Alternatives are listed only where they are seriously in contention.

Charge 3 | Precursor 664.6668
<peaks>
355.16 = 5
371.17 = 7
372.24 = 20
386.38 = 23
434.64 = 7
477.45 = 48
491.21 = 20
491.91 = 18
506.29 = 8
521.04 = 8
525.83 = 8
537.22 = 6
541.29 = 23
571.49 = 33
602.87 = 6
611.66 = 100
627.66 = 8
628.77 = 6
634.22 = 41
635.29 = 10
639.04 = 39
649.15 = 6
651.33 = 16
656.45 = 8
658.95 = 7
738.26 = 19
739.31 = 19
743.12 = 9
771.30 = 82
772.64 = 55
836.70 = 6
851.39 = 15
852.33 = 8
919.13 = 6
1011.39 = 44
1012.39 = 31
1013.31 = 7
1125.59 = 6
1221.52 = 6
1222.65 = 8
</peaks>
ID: (+229.16)-C(+57.02)MLHPIC(+57.02)LSNSFQR
Chance of being right: 0.99
Lower-ranked matches: none
Mods: a TMT 6/10/11-plex tag on the N-terminus, carbamidomethylation on C1 and carbamidomethylation on C7; Error: +2.2 ppm; Intensity explained: 60%; Bond coverage: 9 of 13; Stretches of unproven order: C1-M2, S11-R14
Assigned peaks: {"y4": 537.22, "y5": 651.33, "y6": 738.26, "y7": 851.39, "y8": 1011.39, "y8 2+": 506.29, "y10": 1221.52, "y10 2+": 611.66, "b2": 521.04, "b3": 634.22, "b4": 771.30, "b4 2+": 386.38, "b5 2+": 434.64, "b7 2+": 571.49, "b8 2+": 627.66, "b6 2+ or y12 3+": 491.21, "b3 iso1": 635.29, "y7 iso1": 852.33, "y8 iso1": 1012.39}

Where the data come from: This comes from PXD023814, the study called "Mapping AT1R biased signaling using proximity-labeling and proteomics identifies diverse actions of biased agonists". The sample derives from Homo sapiens. The digest was prepared with trypsin. Dissociation method: CID. Fragments were measured at unit resolution, so match them within 0.5 m/z.